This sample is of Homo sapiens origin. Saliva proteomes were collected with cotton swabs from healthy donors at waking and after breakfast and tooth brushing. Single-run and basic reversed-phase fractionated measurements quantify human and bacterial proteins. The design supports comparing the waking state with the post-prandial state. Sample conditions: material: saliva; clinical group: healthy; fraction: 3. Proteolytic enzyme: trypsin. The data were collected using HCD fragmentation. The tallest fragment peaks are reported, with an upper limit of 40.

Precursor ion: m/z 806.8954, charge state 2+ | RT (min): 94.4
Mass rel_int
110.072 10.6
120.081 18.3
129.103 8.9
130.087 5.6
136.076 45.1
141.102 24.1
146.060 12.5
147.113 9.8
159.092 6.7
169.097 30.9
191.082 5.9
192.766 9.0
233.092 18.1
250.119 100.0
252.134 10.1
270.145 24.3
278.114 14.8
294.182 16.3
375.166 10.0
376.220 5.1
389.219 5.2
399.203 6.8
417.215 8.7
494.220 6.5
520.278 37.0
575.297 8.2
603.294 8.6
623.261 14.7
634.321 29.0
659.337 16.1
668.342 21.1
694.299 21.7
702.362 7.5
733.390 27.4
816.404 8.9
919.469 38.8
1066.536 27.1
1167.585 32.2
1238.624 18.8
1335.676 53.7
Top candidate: NYPATFWVNPQ[+0.9840]FK (high)
Modifications: deamidation on Q11 | Elemental formula: C79H105N17O20 | Calculated monoisotopic mass: 1611.7722 Da | Precursor error: +2.5 ppm | Matched intensity: 84% | Bond coverage: 10 of 12 | Protein match: Calpain-1 catalytic subunit (CAPN1, P07384) | Protein positions: 386-398 | Taxon: Homo sapiens | Precursor neutral mass: 1611.776 Da | Order not shown by the fragments: N1-Y2, P10-Q11
Peaks accounted for: 120.081 immonium F, 129.103 y1-H2O, 130.087 y1-NH3, 136.076 immonium Y, 141.102 PA-CO internal, 147.113 y1, 159.092 immonium W, 169.097 PA internal, 250.119 a2, 252.134 PAT-H2O internal, 270.145 PAT internal, 278.114 b2, 294.182 y2, 375.166 b3, 417.215 PATF internal, 520.278 y4, 575.297 y9-H2O²⁺, 603.294 PATFW internal, 634.321 y5, 659.337 y11-H2O²⁺, 668.342 y11²⁺, 702.362 PATFWV internal, 733.390 y6, 919.469 y7, 1066.536 y8, 1167.585 y9, 1238.624 y10, 1335.676 y11